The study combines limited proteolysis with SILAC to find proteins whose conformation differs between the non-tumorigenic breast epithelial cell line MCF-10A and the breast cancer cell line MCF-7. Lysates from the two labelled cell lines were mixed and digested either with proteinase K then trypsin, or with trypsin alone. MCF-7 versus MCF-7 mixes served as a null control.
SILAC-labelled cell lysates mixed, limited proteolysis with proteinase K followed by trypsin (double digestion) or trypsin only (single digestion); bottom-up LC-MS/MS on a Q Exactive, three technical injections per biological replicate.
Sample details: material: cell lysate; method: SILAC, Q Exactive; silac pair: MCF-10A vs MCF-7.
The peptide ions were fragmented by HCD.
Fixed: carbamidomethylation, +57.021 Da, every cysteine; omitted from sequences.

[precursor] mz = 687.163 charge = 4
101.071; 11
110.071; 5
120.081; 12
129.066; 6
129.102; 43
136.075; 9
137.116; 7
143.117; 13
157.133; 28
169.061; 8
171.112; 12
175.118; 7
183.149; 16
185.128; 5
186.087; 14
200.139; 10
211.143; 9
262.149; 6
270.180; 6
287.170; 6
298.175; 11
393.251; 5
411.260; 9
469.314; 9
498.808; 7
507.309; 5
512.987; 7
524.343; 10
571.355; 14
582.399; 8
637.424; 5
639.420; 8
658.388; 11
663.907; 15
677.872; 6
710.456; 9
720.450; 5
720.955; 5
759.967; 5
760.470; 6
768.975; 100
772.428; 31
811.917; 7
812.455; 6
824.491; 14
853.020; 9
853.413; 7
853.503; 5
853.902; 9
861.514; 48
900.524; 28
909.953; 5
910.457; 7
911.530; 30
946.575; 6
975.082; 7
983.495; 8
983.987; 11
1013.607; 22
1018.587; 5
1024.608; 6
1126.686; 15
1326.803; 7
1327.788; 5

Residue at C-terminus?
Arginine, i.e. R.

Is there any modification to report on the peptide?
No, none to report.

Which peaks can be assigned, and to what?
{"y1": 175.118, "y2": 262.149, "y5": 571.355, "y6": 658.388, "y7": 772.428, "y8": 900.524, "y9": 1013.607, "y9(2+)": 507.309, "y10": 1126.686, "y12": 1326.803, "y12(2+)": 663.907, "y13(2+)": 720.450, "y14(2+)": 768.975, "y14(3+)": 512.987, "y16(2+)": 861.514, "y18(2+)": 946.575, "y19(2+)": 975.082, "y20(2+)": 1018.587, "b2": 200.139, "b5": 469.314, "b6": 582.399, "b7": 639.420, "b8": 710.456, "b11": 911.530, "b12": 1024.608, "y14-H2O(2+)": 759.967, "y14-NH3(2+)": 760.470, "y15-NH3(2+)": 824.491, "int. GA": 129.066, "int. VA-CO": 143.117, "int. VA": 171.112, "int. PL-CO": 183.149, "int. GQ": 186.087, "int. PL": 211.143, "int. VAV": 270.180, "int. PLS": 298.175, "int. PLSL": 411.260, "int. PLSLL": 524.343, "int. PLSLLL": 637.424, "immonium Q": 101.071, "y13(2+)+i": 720.955}

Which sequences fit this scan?
AKVAVLGASGGIGQPLSLLLKNSPLVSR, probability 99%

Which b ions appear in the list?
b2, b5, b6, b7, b8, b11 and b12.

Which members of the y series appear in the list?
y1, y2, y5, y6, y7, y8, y9, y10, y12, y13, y14, y16, y18, y19 and y20.